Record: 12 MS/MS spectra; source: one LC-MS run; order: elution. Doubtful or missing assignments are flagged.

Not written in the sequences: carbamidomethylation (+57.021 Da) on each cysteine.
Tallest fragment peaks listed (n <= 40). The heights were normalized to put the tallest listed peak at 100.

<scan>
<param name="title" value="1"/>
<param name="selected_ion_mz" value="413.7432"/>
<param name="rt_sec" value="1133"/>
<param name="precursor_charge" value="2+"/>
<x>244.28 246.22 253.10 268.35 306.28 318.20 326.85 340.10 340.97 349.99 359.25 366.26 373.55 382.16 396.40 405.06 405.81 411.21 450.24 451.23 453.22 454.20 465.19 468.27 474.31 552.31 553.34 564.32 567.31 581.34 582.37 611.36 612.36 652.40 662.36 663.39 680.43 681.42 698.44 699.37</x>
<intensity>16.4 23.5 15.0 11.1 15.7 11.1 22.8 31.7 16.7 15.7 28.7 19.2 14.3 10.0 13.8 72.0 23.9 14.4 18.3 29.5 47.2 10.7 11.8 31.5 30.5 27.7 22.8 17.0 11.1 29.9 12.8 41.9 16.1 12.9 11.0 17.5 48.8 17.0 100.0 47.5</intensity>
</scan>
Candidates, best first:
* KSHDIVK, high
Precursor mass error: +1.2 ppm | Intensity explained: 60% | Order taken from the database: none
Peak identities:
698.44 y6
405.06 prec-H2O++
680.43 b6
699.37 y6 iso1
611.36 y5
468.27 b4
474.31 y4
581.34 b5
451.23 b4-NH3
359.25 y3
246.22 y2
450.24 b4-H2O
663.39 b6-NH3
564.32 b5-NH3
612.36 y5 iso1
306.28 y5++
582.37 b5 iso1
662.36 b6-H2O

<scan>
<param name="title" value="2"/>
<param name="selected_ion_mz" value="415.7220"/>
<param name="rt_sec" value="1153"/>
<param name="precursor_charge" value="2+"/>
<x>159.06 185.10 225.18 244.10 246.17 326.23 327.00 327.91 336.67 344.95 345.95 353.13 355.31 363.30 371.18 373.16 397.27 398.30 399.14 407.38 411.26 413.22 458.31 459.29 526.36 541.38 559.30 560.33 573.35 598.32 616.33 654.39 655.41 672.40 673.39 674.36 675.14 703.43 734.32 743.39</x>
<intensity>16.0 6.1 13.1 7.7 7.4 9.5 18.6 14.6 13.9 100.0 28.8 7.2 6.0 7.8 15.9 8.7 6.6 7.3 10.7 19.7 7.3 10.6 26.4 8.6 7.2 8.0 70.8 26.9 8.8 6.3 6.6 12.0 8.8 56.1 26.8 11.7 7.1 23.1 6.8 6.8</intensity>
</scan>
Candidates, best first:
* SALTSHSK, low
* SAITSHSK, low
Peak identities (first sequence):
559.30 y5
672.40 y6
560.33 y5 iso1
673.39 y6 iso1
458.31 y4
159.06 b2
371.18 y3
336.67 y6++
654.39 y6-H2O
373.16 b4
459.29 y4 iso1
363.30 y7-H2O++
244.10 a3
353.13 y3-H2O
743.39 y7
355.31 b4-H2O

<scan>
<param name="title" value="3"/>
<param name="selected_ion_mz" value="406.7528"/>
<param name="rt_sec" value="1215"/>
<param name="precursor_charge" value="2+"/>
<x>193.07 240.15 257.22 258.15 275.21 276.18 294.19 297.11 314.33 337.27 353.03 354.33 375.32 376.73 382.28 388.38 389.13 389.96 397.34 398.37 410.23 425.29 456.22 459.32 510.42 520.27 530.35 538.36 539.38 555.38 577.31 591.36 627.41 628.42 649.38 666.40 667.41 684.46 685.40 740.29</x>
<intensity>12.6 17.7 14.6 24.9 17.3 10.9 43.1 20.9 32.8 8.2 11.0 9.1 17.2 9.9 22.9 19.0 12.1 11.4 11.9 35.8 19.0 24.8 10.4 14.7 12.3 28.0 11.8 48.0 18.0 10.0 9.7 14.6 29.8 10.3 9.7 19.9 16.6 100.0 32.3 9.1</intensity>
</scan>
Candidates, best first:
* KGPAAIQK, very high
Precursor mass error: -0.7 ppm | Intensity explained: 58% | Order taken from the database: none
Peak identities:
684.46 y7
538.36 b6
314.33 y6++
685.40 y7 iso1
627.41 y6
520.27 b6-H2O
258.15 y2-NH3
425.29 b5
666.40 b7
388.38 y3
539.38 b6 iso1
275.21 y2
459.32 y4
257.22 y2-H2O
530.35 y5
628.42 y6 iso1
649.38 b7-NH3
354.33 b4
337.27 b4-NH3

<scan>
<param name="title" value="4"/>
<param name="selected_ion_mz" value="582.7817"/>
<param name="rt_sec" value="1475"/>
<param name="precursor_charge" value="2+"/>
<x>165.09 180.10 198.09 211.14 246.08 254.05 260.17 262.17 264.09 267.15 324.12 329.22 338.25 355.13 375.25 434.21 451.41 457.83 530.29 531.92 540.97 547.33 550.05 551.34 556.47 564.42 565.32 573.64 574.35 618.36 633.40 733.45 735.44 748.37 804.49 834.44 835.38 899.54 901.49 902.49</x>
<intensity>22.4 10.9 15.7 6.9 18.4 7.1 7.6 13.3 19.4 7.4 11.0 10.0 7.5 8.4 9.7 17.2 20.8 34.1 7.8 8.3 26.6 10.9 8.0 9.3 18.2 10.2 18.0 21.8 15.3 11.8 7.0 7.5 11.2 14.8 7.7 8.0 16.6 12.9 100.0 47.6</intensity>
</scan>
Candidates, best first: unassigned

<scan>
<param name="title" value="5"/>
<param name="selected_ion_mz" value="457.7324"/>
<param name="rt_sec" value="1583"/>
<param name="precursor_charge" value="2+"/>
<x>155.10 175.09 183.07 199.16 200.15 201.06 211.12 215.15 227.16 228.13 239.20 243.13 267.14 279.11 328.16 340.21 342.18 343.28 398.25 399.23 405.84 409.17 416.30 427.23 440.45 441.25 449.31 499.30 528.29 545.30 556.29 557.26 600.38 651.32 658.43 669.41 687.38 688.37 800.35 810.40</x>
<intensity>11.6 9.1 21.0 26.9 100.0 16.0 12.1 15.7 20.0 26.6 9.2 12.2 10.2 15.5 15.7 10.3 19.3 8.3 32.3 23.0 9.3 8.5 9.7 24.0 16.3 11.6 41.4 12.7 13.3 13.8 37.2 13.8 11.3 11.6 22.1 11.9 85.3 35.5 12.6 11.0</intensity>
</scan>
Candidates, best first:
* NLSTTHEI, high
Precursor mass error: -0.3 ppm | Intensity explained: 44% | Order taken from the database: H6-I8
Peak identities:
200.15 a2
687.38 y6
688.37 y6 iso1
398.25 y3
228.13 b2
499.30 y4
800.35 y7
243.13 y2-H2O
211.12 b2-NH3
669.41 y6-H2O
600.38 y5
416.30 b4

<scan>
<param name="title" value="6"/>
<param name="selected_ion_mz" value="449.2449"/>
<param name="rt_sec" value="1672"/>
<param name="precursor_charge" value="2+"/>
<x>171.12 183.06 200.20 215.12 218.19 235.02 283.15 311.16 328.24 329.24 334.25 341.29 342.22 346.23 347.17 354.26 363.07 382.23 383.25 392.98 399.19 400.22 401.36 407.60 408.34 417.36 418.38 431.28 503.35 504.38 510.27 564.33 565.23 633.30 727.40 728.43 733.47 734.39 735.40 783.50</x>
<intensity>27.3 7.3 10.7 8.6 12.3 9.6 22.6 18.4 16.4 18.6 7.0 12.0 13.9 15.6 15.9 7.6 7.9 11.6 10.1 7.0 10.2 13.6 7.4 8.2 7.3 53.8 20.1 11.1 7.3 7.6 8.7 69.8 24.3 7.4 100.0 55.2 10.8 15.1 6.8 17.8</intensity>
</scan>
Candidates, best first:
* AVYFAQAK, high
Precursor mass error: -0.4 ppm | Intensity explained: 66% | Order taken from the database: A1-V2, A7-K8
Peak identities:
727.40 y6
564.33 y5
728.43 y6 iso1
417.36 y4
171.12 b2
565.23 y5 iso1
418.38 y4 iso1
329.24 y3-NH3
328.24 y3-H2O
346.23 y3
734.39 b7-NH3
400.22 y4-NH3
218.19 y2
733.47 b7-H2O
200.20 y2-H2O
334.25 b3
735.40 b7-NH3 iso1

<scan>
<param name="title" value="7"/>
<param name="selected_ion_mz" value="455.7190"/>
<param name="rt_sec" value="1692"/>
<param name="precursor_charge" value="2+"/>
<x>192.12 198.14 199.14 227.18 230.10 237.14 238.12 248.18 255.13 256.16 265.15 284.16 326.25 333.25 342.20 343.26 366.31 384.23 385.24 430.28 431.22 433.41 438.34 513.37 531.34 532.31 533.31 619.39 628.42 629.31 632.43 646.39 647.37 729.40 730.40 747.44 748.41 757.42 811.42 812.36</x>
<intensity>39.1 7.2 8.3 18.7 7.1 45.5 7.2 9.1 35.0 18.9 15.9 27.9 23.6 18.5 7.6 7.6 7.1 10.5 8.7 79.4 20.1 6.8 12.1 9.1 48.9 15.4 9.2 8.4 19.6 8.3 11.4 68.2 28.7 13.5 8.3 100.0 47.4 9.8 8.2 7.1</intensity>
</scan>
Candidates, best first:
* YTDTPWK, high
Precursor mass error: +0.2 ppm | Intensity explained: 60% | Order taken from the database: W6-K7
Peak identities:
747.44 y6
430.28 y3
646.39 y5
531.34 y4
748.41 y6 iso1
237.14 a2
647.37 y5 iso1
431.22 y3 iso1
333.25 y2
265.15 b2
532.31 y4 iso1
729.40 y6-H2O
513.37 y4-H2O
248.18 b2-NH3

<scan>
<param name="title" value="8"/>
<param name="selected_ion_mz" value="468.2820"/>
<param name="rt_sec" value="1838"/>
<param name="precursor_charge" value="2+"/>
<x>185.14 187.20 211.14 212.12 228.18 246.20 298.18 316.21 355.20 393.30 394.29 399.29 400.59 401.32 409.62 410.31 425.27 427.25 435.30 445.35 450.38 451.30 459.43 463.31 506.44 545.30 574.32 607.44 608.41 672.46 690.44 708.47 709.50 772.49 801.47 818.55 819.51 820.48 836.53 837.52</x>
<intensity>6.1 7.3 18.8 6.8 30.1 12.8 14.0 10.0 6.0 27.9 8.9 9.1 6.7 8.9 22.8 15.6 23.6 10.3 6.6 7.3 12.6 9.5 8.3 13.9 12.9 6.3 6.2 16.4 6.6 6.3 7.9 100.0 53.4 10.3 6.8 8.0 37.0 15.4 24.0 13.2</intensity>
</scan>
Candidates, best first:
* VQTTIFVK, very high
Precursor mass error: +0.7 ppm | Intensity explained: 65% | Order taken from the database: V7-K8
Peak identities:
708.47 y6
709.50 y6 iso1
819.51 y7-NH3
228.18 b2
393.30 y3
836.53 y7
211.14 b2-NH3
607.44 y5
820.48 y7-NH3 iso1
837.52 y7 iso1
506.44 y4
246.20 y2
772.49 b7-NH3
394.29 y3 iso1
459.43 prec-H2O++
818.55 y7-H2O
608.41 y5 iso1
672.46 b6-H2O

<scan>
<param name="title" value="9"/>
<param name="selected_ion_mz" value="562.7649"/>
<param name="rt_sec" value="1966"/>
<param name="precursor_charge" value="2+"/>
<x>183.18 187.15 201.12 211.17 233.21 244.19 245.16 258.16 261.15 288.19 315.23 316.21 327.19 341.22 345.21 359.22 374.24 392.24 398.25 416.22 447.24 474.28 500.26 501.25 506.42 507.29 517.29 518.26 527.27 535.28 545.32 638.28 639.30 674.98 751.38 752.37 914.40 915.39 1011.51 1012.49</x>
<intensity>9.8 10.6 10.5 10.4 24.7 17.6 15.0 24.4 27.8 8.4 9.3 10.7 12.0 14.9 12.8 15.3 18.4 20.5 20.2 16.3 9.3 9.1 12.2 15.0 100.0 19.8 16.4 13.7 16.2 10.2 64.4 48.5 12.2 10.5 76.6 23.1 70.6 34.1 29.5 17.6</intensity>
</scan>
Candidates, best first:
* IPYLMDCGR, very high
Precursor mass error: -0.2 ppm | Intensity explained: 53% | Order taken from the database: C7-R9
Peak identities:
506.42 y8++
751.38 y6
914.40 y7
638.28 y5
915.39 y7 iso1
1011.51 y8
752.37 y6 iso1
392.24 y3
507.29 y4
374.24 b3
1012.49 y8 iso1
639.30 y5 iso1
211.17 b2
183.18 a2

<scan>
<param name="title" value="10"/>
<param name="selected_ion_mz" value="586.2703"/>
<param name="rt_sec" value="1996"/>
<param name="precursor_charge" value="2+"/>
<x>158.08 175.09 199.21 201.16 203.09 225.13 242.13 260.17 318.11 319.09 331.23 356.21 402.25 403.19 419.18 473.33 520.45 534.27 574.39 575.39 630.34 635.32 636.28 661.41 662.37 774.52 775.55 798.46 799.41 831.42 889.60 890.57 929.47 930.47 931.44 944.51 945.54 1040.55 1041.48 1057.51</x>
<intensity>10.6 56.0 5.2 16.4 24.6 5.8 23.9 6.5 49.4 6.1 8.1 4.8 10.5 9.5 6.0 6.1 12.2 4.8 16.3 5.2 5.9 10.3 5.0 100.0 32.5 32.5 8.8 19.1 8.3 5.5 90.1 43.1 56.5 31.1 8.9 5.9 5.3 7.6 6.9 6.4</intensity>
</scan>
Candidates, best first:
* ALGNDPDDAQR, low
Peak identities:
175.09 y1
242.13 b3
798.46 b8 or y7-H2O
158.08 y1-NH3
225.13 b3-NH3

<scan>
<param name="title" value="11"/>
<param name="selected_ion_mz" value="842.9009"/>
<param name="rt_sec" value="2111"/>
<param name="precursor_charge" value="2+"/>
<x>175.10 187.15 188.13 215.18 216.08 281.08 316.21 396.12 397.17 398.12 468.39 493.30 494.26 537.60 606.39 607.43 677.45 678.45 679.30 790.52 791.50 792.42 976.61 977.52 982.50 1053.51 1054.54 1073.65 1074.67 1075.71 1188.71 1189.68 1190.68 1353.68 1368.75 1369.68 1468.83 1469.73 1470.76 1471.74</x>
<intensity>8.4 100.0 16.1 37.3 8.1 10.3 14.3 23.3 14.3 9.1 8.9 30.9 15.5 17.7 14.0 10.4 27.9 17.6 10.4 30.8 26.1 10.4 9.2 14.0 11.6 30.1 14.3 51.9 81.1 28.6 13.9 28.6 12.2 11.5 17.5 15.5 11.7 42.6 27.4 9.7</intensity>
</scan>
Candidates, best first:
* MSISNVANSGIFSSDR, moderate
Peak identities:
1074.67 b11
1053.51 y10
1075.71 b11 iso1
677.45 y13++
1054.54 y10 iso1
982.50 y9
1353.68 y13
175.10 y1

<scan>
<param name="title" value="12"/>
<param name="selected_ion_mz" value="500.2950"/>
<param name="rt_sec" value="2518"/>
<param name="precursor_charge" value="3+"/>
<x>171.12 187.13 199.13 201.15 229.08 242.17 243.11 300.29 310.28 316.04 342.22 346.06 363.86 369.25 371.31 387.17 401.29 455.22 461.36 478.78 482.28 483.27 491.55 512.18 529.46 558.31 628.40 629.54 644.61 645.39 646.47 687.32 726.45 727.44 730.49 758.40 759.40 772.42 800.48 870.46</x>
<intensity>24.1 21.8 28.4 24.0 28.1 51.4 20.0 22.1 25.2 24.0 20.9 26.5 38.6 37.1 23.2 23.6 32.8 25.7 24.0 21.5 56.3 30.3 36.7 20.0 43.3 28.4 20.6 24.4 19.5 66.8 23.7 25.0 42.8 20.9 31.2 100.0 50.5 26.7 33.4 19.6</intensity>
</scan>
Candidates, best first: no confident match

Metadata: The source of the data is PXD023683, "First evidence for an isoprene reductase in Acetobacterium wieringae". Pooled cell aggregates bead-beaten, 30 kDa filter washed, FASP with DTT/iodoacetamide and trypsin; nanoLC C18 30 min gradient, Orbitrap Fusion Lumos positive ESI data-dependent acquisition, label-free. The protease used was trypsin. MS/MS on Orbitrap Fusion Lumos, fragmentation by HCD. Expect fragment mass errors of up to 0.5 m/z.